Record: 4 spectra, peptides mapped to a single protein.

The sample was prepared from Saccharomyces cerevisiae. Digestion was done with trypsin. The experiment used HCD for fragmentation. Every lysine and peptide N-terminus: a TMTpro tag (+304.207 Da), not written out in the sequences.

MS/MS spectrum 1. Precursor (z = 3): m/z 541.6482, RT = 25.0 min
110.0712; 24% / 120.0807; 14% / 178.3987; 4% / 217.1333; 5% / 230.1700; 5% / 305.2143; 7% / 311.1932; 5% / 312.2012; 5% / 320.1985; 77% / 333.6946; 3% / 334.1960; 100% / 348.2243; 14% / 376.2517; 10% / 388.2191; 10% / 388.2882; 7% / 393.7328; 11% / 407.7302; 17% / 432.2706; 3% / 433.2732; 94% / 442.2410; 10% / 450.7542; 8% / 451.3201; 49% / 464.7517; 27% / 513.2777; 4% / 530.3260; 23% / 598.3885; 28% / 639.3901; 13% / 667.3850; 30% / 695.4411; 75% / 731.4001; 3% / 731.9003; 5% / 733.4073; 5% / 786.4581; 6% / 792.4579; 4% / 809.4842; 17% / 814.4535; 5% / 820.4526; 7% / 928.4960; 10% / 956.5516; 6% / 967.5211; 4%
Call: AGPHFNPFK (very strong, 99%)
Peaks accounted for:
110.0712; 24% (imm. H) / 120.0807; 14% (imm. F) / 178.3987; 4% (?) / 217.1333; 5% (?) / 230.1700; 5% (?) / 305.2143; 7% (intact tag) / 311.1932; 5% (?) / 312.2012; 5% (?) / 320.1985; 77% (?) / 333.6946; 3% (?) / 334.1960; 100% (b4 2+) / 348.2243; 14% (y3 2+) / 376.2517; 10% (b1) / 388.2191; 10% (?) / 388.2882; 7% (?) / 393.7328; 11% (?) / 407.7302; 17% (b5 2+) / 432.2706; 3% (?) / 433.2732; 94% (b2) / 442.2410; 10% (?) / 450.7542; 8% (?) / 451.3201; 49% (y1) / 464.7517; 27% (b6 2+) / 513.2777; 4% (b7 2+) / 530.3260; 23% (b3) / 598.3885; 28% (y2) / 639.3901; 13% (a4) / 667.3850; 30% (b4) / 695.4411; 75% (y3) / 731.4001; 3% (?) / 731.9003; 5% (?) / 733.4073; 5% (?) / 786.4581; 6% (a5) / 792.4579; 4% (y4-NH3) / 809.4842; 17% (y4) / 814.4535; 5% (b5) / 820.4526; 7% (?) / 928.4960; 10% (b6) / 956.5516; 6% (y5) / 967.5211; 4% (?)

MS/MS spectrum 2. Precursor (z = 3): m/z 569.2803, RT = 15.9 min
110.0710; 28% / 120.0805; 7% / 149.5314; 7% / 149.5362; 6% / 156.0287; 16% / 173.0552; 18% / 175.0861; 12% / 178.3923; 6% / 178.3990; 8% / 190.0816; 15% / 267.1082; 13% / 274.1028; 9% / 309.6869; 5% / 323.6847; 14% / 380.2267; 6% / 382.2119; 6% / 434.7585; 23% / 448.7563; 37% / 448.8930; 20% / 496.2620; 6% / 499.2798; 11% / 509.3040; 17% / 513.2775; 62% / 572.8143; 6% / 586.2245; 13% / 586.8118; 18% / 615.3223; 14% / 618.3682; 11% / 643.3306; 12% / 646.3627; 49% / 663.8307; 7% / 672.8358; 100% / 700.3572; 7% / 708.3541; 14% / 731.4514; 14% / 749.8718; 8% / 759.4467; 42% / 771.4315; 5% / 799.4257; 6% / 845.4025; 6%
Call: GFHIHEFGDATNG (very strong, 99%)
Peaks accounted for:
110.0710; 28% (imm. H) / 120.0805; 7% (imm. F) / 149.5314; 7% (?) / 149.5362; 6% (?) / 156.0287; 16% (?) / 173.0552; 18% (y2-NH3) / 175.0861; 12% (?) / 178.3923; 6% (?) / 178.3990; 8% (?) / 190.0816; 15% (y2) / 267.1082; 13% (int(HE)) / 274.1028; 9% (y3-NH3) / 309.6869; 5% (?) / 323.6847; 14% (b3 2+) / 380.2267; 6% (b4 2+) / 382.2119; 6% (?) / 434.7585; 23% (?) / 448.7563; 37% (b5 2+) / 448.8930; 20% (?) / 496.2620; 6% (?) / 499.2798; 11% (?) / 509.3040; 17% (b2) / 513.2775; 62% (b6 2+) / 572.8143; 6% (?) / 586.2245; 13% (?) / 586.8118; 18% (b7 2+) / 615.3223; 14% (b8 2+) / 618.3682; 11% (a3) / 643.3306; 12% (?) / 646.3627; 49% (b3) / 663.8307; 7% (b9-H2O 2+) / 672.8358; 100% (b9 2+) / 700.3572; 7% (?) / 708.3541; 14% (b10 2+) / 731.4514; 14% (a4) / 749.8718; 8% (b11-H2O 2+) / 759.4467; 42% (b4) / 771.4315; 5% (?) / 799.4257; 6% (?) / 845.4025; 6% (?)

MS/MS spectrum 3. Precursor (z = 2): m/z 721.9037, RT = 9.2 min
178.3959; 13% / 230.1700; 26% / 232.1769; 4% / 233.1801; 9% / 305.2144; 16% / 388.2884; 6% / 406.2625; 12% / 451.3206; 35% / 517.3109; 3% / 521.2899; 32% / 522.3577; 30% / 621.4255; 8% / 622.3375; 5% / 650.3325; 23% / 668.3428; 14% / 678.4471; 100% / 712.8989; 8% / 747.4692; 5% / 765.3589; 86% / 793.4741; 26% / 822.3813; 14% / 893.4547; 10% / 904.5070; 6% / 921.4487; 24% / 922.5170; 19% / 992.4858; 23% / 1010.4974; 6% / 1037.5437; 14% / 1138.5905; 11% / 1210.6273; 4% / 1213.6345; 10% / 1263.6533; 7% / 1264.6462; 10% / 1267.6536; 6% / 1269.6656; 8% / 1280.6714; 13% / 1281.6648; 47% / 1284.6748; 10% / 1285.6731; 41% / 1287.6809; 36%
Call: TDEN[Deamidated]GVAK (very strong, 99%)
Peaks accounted for:
178.3959; 13% (?) / 230.1700; 26% (?) / 232.1769; 4% (?) / 233.1801; 9% (?) / 305.2144; 16% (intact tag) / 388.2884; 6% (?) / 406.2625; 12% (b1) / 451.3206; 35% (y1) / 517.3109; 3% (?) / 521.2899; 32% (b2) / 522.3577; 30% (y2) / 621.4255; 8% (y3) / 622.3375; 5% (a3) / 650.3325; 23% (b3) / 668.3428; 14% (?) / 678.4471; 100% (y4) / 712.8989; 8% (precursor-H2O 2+) / 747.4692; 5% (?) / 765.3589; 86% (b4) / 793.4741; 26% (y5) / 822.3813; 14% (b5) / 893.4547; 10% (a6) / 904.5070; 6% (y6-H2O) / 921.4487; 24% (b6) / 922.5170; 19% (y6) / 992.4858; 23% (b7) / 1010.4974; 6% (?) / 1037.5437; 14% (y7) / 1138.5905; 11% (?) / 1210.6273; 4% (?) / 1213.6345; 10% (?) / 1263.6533; 7% (?) / 1264.6462; 10% (?) / 1267.6536; 6% (?) / 1269.6656; 8% (?) / 1280.6714; 13% (?) / 1281.6648; 47% (?) / 1284.6748; 10% (?) / 1285.6731; 41% (?) / 1287.6809; 36% (?)

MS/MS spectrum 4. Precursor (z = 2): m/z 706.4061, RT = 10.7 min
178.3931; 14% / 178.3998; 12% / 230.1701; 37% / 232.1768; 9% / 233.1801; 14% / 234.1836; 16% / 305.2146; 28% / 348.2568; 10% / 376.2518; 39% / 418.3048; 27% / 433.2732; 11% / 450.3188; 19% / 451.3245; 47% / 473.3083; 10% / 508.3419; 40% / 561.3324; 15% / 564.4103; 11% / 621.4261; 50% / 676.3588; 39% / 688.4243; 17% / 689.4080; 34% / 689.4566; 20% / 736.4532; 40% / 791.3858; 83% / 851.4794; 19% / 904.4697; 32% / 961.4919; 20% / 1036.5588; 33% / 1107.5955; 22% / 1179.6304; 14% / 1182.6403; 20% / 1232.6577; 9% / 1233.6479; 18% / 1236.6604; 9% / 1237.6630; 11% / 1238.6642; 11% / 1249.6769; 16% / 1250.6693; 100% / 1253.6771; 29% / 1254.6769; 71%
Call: AGQDDLGK (very strong, 99%)
Peaks accounted for:
178.3931; 14% (?) / 178.3998; 12% (?) / 230.1701; 37% (?) / 232.1768; 9% (?) / 233.1801; 14% (?) / 234.1836; 16% (?) / 305.2146; 28% (intact tag) / 348.2568; 10% (a1) / 376.2518; 39% (b1) / 418.3048; 27% (?) / 433.2732; 11% (b2) / 450.3188; 19% (?) / 451.3245; 47% (y1) / 473.3083; 10% (?) / 508.3419; 40% (y2) / 561.3324; 15% (b3) / 564.4103; 11% (?) / 621.4261; 50% (y3) / 676.3588; 39% (b4) / 688.4243; 17% (?) / 689.4080; 34% (?) / 689.4566; 20% (?) / 736.4532; 40% (y4) / 791.3858; 83% (b5) / 851.4794; 19% (y5) / 904.4697; 32% (b6) / 961.4919; 20% (b7) / 1036.5588; 33% (y7) / 1107.5955; 22% (?) / 1179.6304; 14% (?) / 1182.6403; 20% (?) / 1232.6577; 9% (?) / 1233.6479; 18% (?) / 1236.6604; 9% (?) / 1237.6630; 11% (?) / 1238.6642; 11% (?) / 1249.6769; 16% (?) / 1250.6693; 100% (?) / 1253.6771; 29% (?) / 1254.6769; 71% (?)

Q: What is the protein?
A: Superoxide dismutase [Cu-Zn] (SOD1, P00445).

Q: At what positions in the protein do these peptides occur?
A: GFHIHEFGDATNG (45-57), AGPHFNPFK (61-69), TDENGVAK (90-97), AGQDDLGK (122-129).

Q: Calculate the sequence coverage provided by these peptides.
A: 25%, that is 38 of 154 residues.